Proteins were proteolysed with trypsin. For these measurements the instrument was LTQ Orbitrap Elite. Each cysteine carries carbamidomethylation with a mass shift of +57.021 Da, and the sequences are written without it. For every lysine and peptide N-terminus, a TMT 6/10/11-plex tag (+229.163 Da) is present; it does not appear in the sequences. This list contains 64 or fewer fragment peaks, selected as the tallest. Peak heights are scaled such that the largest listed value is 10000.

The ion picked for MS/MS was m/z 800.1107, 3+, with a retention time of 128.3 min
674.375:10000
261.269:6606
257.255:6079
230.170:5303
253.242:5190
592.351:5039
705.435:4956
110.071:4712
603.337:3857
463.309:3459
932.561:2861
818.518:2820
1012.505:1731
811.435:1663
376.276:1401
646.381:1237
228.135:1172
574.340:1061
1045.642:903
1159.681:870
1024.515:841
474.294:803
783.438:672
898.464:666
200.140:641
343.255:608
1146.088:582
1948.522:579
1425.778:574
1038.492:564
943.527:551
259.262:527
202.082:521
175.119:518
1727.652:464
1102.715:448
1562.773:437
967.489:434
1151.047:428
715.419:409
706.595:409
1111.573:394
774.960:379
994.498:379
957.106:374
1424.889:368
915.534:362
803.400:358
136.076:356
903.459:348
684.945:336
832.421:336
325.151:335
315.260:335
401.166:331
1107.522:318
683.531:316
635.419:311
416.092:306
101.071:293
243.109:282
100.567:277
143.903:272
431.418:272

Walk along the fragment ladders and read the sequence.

Given a precursor m/z of 800.1107 and a charge of 3+, the neutral mass equals 2397.310 Da.

The y-ion series, read from the C-terminus, with a start of 19.018 (water plus a proton):
y1 376.276: +357.258 = K(+229.16)
y2 463.309: +87.033 = S
y3 592.351: +129.042 = E
y4 705.435: +113.084 = L/I
y5 818.518: +113.083 = L/I
y6 932.561: +114.043 = N
y7 1045.642: +113.081 = L/I
y8 1159.681: +114.039 = N
From: last y ion; to: whole peptide (MH+); difference: 1238.64 = an unassigned stretch

Here is the b series, read from the N-terminus and starting from a proton (1.007):
b1 343.255: +342.248 = L/I with the terminal +229.16
b2 474.294: +131.039 = M
b3 603.337: +129.043 = E
b4 674.375: +71.038 = A
b5 811.435: +137.060 = H
b6 898.464: +87.029 = S
b7 1012.505: +114.041 = N
b8 1111.573: +99.068 = V

Given the precursor mass, the b ion at 1111.573 and the y ion at 1159.681 break bonds that are 128.07 apart: Q

IMEAHSNVQNLNLIESK, calculated mass 2397.309 Da, is the peptide that was matched. The masses do not tell L from I, so that choice is not read from the ladders.

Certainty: 0.99
Peak assignments:
  376.276 y1+
  463.309 y2+
  592.351 y3+
  705.435 y4+
  818.518 y5+
  932.561 y6+
  1045.642 y7+
  1159.681 y8+
  343.255 b1+
  474.294 b2+
  603.337 b3+
  674.375 b4+
  811.435 b5+
  898.464 b6+
  1012.505 b7+
  1111.573 b8+
  574.340 y3-H2O+
  915.534 y6-NH3+
  994.498 b7-H2O+
  315.260 a1+
  646.381 a4+
  783.438 a5+
  200.140 VQ-CO internal
  202.082 SN internal
  228.135 VQ internal
  243.109 QN internal
  101.071 immonium Q
  110.071 immonium H
  230.170 intact tag